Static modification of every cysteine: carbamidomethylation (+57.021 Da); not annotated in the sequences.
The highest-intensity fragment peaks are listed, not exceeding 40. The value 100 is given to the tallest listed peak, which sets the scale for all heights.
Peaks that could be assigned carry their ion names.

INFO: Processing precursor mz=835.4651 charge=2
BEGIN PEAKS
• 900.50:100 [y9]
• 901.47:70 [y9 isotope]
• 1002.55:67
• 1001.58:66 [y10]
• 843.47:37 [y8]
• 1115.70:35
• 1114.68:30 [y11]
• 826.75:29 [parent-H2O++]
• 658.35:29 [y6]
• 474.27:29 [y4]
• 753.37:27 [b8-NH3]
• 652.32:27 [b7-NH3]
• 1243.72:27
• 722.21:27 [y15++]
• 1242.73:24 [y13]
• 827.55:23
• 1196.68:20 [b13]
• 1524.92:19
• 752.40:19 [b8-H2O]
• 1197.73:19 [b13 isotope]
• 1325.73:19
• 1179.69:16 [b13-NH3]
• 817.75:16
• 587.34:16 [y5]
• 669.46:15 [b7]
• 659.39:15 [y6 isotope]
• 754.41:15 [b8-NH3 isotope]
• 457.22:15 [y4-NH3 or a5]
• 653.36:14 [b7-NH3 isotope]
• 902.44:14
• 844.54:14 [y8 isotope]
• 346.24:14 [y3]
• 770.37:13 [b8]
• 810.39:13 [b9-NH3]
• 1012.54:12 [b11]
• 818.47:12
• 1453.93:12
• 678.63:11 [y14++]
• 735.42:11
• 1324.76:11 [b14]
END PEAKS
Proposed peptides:
1) INSLGALTGGQALQQAK (secure)
Elemental formula: C71H124N22O24
Calculated monoisotopic mass: 1668.9159 Da
Share of listed intensity explained: 75%
Bonds covered: 11 of 16
Organism: Escherichia coli
Peptide ends: one end was not made by the enzyme

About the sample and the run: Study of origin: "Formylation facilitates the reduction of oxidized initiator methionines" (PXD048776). Organism of origin: Escherichia coli. Recorded for this sample: method: C18 nanoLC, Orbitrap Fusion Lumos, positive mode, DDA CID. The digesting enzyme was trypsin. For these spectra the fragmentation method was CID. Fragment m/z values are accurate only to about 0.5.